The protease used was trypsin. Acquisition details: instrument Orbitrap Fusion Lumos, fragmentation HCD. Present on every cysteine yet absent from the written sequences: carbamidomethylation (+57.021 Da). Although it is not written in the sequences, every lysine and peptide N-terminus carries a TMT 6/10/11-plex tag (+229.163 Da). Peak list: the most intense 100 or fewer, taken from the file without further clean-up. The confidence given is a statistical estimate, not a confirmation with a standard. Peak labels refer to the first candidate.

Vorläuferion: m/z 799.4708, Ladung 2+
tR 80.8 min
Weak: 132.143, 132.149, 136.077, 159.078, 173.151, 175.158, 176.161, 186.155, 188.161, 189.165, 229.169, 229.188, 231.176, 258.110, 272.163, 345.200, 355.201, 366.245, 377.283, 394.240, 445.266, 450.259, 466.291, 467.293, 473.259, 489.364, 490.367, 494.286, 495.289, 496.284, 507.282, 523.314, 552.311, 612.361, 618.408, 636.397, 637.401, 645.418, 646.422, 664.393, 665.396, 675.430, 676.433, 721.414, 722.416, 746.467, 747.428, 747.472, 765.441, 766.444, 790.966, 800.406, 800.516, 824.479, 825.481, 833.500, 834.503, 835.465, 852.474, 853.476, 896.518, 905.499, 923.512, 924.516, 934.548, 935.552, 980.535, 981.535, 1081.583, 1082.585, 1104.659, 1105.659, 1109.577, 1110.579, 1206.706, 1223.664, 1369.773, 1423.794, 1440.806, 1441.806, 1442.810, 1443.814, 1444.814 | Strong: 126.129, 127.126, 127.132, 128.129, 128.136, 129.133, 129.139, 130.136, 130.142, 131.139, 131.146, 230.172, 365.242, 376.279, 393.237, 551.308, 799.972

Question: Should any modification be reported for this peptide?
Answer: No.

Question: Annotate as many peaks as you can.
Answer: 230.172: tag ion, 129.139: tag reporter, 129.133: tag reporter, 128.136: tag reporter, 128.129: tag reporter, 127.126: tag reporter, 130.136: tag reporter, 127.132: tag reporter, 131.146: tag reporter, 131.139: tag reporter, 130.142: tag reporter, 126.129: tag reporter, 376.279: y(1), 393.237: b(1), 551.308: b(3), 365.242: a(1), 489.364: y(2), 231.176: tag ion M+1, 664.393: b(4), 494.286: b(2), 636.397: a(4), 552.311: b(3) M+1, 675.430: y(4), 665.396: b(4) M+1, 637.401: a(4) M+1, 394.240: b(1) M+1, 765.441: b(5), 852.474: b(6), 746.467: y(5), 676.433: y(4) M+1, 833.500: y(6), 766.444: b(5) M+1, 834.503: y(6) M+1, 853.476: b(6) M+1, 934.548: y(7), 490.367: y(2) M+1, 377.283: y(1) M+1, 366.245: a(1) M+1, 466.291: a(2), 495.289: b(2) M+1, 747.472: y(5) M+1, 1109.577: b(9), 923.512: b(7), 924.516: b(7) M+1, 136.077: Imm-Y, 132.143: tag reporter M+1, 980.535: b(8), 618.408: y(3), 824.479: a(6), 747.428: b(5)-H2O, 467.293: a(2) M+1, 272.163: int(TGL), 523.314: a(3), 132.149: tag reporter M+1, 1081.583: a(9), 258.110: int(AGE), 1104.659: y(9), 905.499: b(7)-H2O

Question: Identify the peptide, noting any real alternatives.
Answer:
- YTGLTSAGELK	99%

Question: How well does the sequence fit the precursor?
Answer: Expected m/z 799.4637; deviation +8.9 ppm.